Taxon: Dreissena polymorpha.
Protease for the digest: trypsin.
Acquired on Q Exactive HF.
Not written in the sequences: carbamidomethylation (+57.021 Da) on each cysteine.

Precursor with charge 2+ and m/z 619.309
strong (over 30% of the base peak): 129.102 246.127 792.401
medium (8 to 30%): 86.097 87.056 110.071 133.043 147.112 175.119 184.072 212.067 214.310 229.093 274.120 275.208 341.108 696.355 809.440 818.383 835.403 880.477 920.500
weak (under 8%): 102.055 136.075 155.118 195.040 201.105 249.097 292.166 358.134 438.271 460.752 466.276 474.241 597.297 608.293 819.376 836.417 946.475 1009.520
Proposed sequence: NNEALEEYKK [very high]
Modifications: none
Molecular formula: C53H84N14O20
Bonds covered: 7 of 9
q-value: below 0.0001
From protein: Myosin motor domain-containing protein (DPMN_026642, A0A9D4RDQ0)
Protein positions: 1279-1288
Order taken from the database: none
Peak identities:
86.10 L/I immonium
87.06 a1
102.06 E immonium
129.10 y1-H2O
136.08 Y immonium
147.11 y1
212.07 b2-NH3
229.09 b2
275.21 y2
341.11 b3-NH3
358.13 b3
438.27 y3
696.36 y5
809.44 y6
880.48 y7
1009.52 y8